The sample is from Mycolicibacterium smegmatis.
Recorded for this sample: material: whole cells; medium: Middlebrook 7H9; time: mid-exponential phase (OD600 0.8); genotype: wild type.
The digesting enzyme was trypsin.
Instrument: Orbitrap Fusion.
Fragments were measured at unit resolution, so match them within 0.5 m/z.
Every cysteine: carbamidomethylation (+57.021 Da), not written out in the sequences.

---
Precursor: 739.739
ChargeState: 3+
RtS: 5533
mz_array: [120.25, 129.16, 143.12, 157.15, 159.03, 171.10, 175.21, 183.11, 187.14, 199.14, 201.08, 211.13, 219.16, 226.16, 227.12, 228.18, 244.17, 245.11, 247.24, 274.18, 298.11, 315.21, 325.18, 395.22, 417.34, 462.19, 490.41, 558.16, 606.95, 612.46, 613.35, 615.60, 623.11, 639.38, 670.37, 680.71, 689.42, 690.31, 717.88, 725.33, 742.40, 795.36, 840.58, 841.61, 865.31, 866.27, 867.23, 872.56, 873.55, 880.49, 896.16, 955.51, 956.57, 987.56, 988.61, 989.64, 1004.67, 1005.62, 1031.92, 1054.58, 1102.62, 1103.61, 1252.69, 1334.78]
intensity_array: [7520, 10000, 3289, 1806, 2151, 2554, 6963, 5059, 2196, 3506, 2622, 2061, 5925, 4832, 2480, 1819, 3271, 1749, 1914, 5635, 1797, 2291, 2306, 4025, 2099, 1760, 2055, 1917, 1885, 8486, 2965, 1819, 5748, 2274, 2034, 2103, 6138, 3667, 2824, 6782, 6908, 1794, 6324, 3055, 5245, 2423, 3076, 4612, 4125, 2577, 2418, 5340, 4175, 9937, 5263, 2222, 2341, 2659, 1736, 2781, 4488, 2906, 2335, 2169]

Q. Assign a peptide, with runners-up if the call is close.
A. RVQLDLFDKFDVPINLER
Confidence: 0.99

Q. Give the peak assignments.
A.
m/z 120.25: Imm-F
m/z 129.16: a1
m/z 157.15: y1-H2O
m/z 175.21: y1
m/z 417.34: y3
m/z 558.16: b9++
m/z 606.95: y10-H2O++
m/z 612.46: b5
m/z 613.35: b5 isotope
m/z 689.42: b11++
m/z 725.33: b6
m/z 840.58: y7
m/z 841.61: y7 isotope
m/z 872.56: b7
m/z 955.51: y8
m/z 956.57: y8 isotope
m/z 987.56: b8
m/z 988.61: b8 isotope
m/z 1102.62: y9
m/z 1103.61: y9 isotope

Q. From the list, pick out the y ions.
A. y1, y3, y7, y8 and y9.